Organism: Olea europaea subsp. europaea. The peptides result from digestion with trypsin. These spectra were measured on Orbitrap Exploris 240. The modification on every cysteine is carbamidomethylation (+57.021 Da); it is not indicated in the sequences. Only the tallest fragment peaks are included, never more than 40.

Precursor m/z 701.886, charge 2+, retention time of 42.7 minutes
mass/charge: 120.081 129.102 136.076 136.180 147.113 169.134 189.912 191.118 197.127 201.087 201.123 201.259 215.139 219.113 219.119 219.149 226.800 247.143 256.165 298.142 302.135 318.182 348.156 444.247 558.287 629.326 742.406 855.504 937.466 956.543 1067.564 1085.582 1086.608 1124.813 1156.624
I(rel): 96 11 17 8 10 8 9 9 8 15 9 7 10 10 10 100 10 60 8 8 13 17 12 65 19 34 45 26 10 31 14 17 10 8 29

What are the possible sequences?
VFAETLLANPAEK
How sure: confident

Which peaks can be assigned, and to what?
147.113 is y1, 444.247 is y4, 558.287 is y5, 629.326 is y6, 742.406 is y7, 855.504 is y8, 956.543 is y9, 1085.582 is y10, 1156.624 is y11, 247.143 is b2, 318.182 is b3, 129.102 is y1-H2O, 1067.564 is y10-H2O, 219.149 is a2, 191.118 is internal-FA-CO, 197.127 is internal-TL-H2O, 201.087 is internal-AE, 215.139 is internal-TL, 219.113 is internal-FA, 298.142 is internal-PAE, 302.135 is internal-AET, 348.156 is internal-FAE, 120.081 is imm F

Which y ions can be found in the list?
y1, y4, y5, y6, y7, y8, y9, y10 and y11.

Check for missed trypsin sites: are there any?
No missed sites.

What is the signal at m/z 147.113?
The peak at m/z 147.113 comes from y1, that is, the last residue (K), charge 1+.